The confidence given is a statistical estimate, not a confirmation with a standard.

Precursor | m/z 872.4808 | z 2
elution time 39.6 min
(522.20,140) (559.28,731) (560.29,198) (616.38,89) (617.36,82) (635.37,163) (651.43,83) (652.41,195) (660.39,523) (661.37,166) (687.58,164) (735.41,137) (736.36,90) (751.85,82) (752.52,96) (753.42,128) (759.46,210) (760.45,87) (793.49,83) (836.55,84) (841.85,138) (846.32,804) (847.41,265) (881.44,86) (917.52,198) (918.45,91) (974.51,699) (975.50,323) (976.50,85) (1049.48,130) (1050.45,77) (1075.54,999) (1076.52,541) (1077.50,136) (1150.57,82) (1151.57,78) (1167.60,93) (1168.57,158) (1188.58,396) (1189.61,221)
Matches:
1) QIEK(cam)LTGASVTPISSR (moderate)
2) QIE(cam)KLTGASVTPISSR (very low)
Localization is not certain.
From protein: Polyhydroxyalkanoate granule-associated protein GA2 (PP_5007, Q88D21); Residues: 127-142
Marked peaks (best match):
mz,ion
1075.54,y11
846.32,y8
559.28,y5
974.51,y10
1076.52,y11 isotope
660.39,y6
1188.58,y12
975.50,y10 isotope
847.41,y8 isotope
1189.61,y12 isotope
759.46,y7
917.52,y9
560.29,y5 isotope
652.41,b5-NH3
661.37,y6 isotope
687.58,y13²⁺
1168.57,b11-NH3
753.42,b6-NH3
1167.60,b11-H2O
918.45,y9 isotope
760.45,y7 isotope
881.44,b8-NH3
651.43,b5-H2O
751.85,y14²⁺

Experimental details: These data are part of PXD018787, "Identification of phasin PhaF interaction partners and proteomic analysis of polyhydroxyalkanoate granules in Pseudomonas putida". The sample was taken from Pseudomonas putida KT2440. Digestion was done with trypsin. Peptides were fragmented with CID and the spectra were recorded on LTQ Orbitrap Velos. Expect fragment mass errors of up to 0.5 m/z.